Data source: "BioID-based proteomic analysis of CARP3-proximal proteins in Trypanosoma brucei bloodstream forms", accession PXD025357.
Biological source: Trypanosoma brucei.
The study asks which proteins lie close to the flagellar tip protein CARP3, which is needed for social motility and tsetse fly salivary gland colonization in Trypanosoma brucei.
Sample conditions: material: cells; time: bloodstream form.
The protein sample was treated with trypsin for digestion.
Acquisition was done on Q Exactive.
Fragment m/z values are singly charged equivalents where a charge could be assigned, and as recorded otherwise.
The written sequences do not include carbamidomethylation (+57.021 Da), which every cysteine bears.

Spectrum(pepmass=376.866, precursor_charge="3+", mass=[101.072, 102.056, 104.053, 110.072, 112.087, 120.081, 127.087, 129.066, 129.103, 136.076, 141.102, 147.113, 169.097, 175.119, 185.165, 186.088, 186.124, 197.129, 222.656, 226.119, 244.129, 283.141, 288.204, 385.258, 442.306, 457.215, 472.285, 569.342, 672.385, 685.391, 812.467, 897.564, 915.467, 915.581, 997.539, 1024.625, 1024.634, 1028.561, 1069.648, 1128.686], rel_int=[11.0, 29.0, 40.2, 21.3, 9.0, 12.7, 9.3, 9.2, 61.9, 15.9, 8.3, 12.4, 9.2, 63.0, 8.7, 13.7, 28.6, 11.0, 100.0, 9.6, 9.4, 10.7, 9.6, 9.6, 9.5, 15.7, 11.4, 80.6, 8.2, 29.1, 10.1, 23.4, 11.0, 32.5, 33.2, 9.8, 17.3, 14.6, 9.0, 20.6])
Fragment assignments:
- 175.119: y1 +R
- 288.204: y2 +L
- 385.258: y3 +P
- 472.285: y4 +S
- 569.342: y5 +P
- 812.467: y7 +DK
- 997.539: y9 +GQ
- 101.072: immonium Q
- 104.053: immonium M
- 112.087: immonium R-NH3
Candidate peptides:
  MGQDKPSPLR - 99%
PTMs: none; Molecular formula: C47H81N15O15S; Calculated mass: 1127.5757 Da; Protein: Vacuolar import/degradation Vid27 C-terminal domain-containing protein (Tb08.12O16.390, Q57YE9); Residues: 428-437; Organism: Trypanosoma brucei; Order taken from the database: G2-Q3, D4-K5